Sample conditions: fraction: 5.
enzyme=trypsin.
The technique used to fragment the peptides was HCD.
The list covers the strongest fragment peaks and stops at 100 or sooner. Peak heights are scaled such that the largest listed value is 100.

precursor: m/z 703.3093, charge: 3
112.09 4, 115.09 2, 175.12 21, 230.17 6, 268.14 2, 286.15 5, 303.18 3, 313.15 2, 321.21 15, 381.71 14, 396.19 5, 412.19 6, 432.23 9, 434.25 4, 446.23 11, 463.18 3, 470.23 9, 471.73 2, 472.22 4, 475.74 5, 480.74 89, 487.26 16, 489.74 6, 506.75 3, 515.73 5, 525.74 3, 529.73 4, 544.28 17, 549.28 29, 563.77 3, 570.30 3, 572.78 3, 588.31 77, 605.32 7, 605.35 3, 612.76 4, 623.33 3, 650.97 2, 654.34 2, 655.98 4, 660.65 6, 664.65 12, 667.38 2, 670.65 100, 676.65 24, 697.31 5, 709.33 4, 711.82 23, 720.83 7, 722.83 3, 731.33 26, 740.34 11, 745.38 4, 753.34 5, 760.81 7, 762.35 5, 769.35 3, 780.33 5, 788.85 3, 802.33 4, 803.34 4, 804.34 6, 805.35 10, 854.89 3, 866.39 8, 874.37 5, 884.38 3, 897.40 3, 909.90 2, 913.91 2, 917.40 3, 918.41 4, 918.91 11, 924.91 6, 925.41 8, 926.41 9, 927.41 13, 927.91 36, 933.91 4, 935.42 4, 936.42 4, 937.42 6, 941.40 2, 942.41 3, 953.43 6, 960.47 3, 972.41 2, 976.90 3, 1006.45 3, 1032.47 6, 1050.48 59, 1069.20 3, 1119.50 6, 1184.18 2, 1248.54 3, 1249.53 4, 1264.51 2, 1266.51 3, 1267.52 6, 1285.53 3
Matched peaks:
- p-H3PO4+++, 670.65
- b6-H3PO4++, 480.74
- y5+, 588.31
- y9+, 1050.48
- b2+, 549.28
- y13-H3PO4++, 731.33
- b10-H3PO4++, 711.82
- y1+, 175.12
- y4+, 487.26
- b4++, 381.71
- b5++, 446.23
- y4-NH3+, 470.23
- y7+, 866.39
- b10++, 760.81
- y8+, 953.43
- y10-H3PO4+, 1119.50
- y9-H2O+, 1032.47
- b11-H3PO4++, 762.35
- p-H2O+++, 697.31
- y13++, 780.33
- y2-NH3+, 286.15
- b14-H3PO4++, 918.41
- b1+, 434.25
- y8-H2O+ M+1, 936.42
- b4-NH3+, 745.38
- y8-H2O+, 935.42
- b6++, 529.73
- y11-H3PO4+ M+1, 1249.53
- b8-H2O++, 612.76
- immonium R-NH3, 112.09
- b11-H2O++, 802.33
- y11-H3PO4+, 1248.54
- y5-H2O+, 570.30
- y14-H3PO4++, 788.85
- y2+, 303.18
- b6-H3PO4+, 960.47
- internal-PSYD, 463.18
- b8-H3PO4++, 572.78
- y9++, 525.74
- internal-PSQ, 313.15
Rank 1: [TMTpro]-EDGRES[Phospho]PSYDTPSQR - very high
Modified residues: a TMTpro tag on the N-terminus and phosphorylation on S6; Molecular formula: C77[13C]7H132N23[15N]2O36P; Theoretical neutral mass: 2106.9180 Da; Precursor error: -5.7 ppm; Neutral mass: 2106.906 Da